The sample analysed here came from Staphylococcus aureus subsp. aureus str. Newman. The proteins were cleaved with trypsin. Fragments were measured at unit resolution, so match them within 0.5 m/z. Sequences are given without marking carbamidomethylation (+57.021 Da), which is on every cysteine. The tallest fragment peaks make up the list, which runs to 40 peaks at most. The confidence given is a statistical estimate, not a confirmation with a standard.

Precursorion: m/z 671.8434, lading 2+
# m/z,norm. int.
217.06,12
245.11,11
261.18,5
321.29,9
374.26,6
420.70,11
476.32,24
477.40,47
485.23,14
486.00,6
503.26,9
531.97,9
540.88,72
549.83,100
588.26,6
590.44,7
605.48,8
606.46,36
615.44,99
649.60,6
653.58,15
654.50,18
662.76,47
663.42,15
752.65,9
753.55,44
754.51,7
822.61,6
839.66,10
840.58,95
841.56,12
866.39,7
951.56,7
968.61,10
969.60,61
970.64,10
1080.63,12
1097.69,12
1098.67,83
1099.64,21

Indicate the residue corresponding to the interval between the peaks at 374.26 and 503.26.
The difference is 129.00, which corresponds to glutamate (E), residue mass 129.04.

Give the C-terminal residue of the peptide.
Residue: arginine (R).

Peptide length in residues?
11 amino acid residues.

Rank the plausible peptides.
LMEESFEGVK(+8.01)R(+10.01), very strong

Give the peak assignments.
b2 (245.11); y2 (321.29); b3 (374.26); y7²⁺ (420.70); y8-H2O²⁺ (476.32); y4 (477.40); b4-H2O or y8²⁺ (485.23); b4 (503.26); y9-H2O²⁺ (540.88); y9²⁺ (549.83); b5 (590.44); y5 (606.46); y10²⁺ (615.44); precursor-H2O²⁺ (662.76); y6 (753.55); y6 13C (754.51); y7-H2O (822.61); y7 (840.58); y7 13C (841.56); b7 (866.39); y8-H2O (951.56); y8 (969.60); y8 13C (970.64); y9-H2O (1080.63); y9 (1098.67); y9 13C (1099.64)

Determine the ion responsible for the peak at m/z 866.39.
The signal at m/z 866.39 corresponds to b7, namely the first 7 residues (LMEESFE), charge 1+.

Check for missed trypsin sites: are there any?
No.

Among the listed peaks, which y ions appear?
y2, y4, y5, y6, y7, y8, y9 and y10.